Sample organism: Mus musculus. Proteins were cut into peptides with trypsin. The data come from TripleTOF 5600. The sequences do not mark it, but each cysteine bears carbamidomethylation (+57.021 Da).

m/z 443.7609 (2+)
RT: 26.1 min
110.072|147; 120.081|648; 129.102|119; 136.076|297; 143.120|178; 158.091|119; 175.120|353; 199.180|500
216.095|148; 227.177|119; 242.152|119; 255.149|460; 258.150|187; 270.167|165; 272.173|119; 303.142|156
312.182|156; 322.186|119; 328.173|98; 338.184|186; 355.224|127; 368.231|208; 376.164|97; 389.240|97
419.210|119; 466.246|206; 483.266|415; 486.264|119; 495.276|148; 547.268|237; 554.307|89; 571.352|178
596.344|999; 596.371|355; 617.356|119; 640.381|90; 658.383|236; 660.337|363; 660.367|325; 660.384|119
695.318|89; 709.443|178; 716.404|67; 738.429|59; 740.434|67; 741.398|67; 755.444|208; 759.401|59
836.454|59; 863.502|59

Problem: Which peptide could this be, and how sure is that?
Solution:
* LILQM(ox)PR [98%]

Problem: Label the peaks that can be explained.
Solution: 158.091 [y1-NH3], 175.120 [y1], 199.180 [a2], 227.177 [b2], 255.149 [y2-NH3], 272.173 [y2], 419.210 [y3], 483.266 [y4-CH4SO], 547.268 [y4], 709.443 [y6-CH4SO]

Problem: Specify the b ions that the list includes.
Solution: b2.